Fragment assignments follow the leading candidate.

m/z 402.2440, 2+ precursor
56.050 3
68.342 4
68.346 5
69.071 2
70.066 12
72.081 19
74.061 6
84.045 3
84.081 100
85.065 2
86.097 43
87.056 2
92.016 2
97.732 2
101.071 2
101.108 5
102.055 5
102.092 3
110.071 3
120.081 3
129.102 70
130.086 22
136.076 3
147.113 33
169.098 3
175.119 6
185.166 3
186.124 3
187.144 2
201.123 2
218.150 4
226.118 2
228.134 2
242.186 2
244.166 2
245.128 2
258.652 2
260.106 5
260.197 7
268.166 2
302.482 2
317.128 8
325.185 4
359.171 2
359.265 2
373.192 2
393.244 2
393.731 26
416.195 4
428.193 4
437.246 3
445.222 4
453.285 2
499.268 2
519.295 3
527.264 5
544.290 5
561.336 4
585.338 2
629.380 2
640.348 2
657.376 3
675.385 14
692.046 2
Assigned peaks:
- y(1), 147.113
- y(2), 260.197
- y(3), 359.265
- y(4), 519.295
- y(6), 675.385
- b(2), 186.124
- b(4), 445.222
- b(5), 544.290
- b(6), 657.376
- y(1)-H2O, 129.102
- y(1)-NH3, 130.086
- y(2)-H2O, 242.186
- b(2)-NH3, 169.098
- b(3)-NH3, 268.166
- b(4)-NH3, 428.193
- b(5)-NH3, 527.264
- b(6)-NH3, 640.348
- a(1), 101.108
- a(6), 629.380
- p-NH3++, 393.731
- int(VC[Carbamidomethyl]), 260.106
- int(GVC[Carbamidomethyl]), 317.128
- int(C[Carbamidomethyl]VL), 373.192
- int(GVC[Carbamidomethyl]V), 416.195
- imm(V), 72.081
- imm(K-NH3), 84.081
- imm(L/I), 86.097
Call: KGVC[Carbamidomethyl]VLK, secure, 99%
Modified residues: carbamidomethylation on C4
Chemical formula: C35H66N10O9S
Mass error: -0.1 ppm
Bond coverage: 6 of 6
Neutral mass: 802.473 Da

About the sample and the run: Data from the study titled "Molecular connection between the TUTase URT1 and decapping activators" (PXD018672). The sample comes from Arabidopsis thaliana. Arabidopsis plants expressing tagged URT1 or a mutant form (m1URT1) were used for immunoprecipitation with formaldehyde crosslinking, followed by LC-MS/MS to find URT1 interacting proteins. Tagged-URT1 pull-downs were compared with control pull-downs from Col-0 or GFP-only plants. Proteins were cut into peptides with trypsin.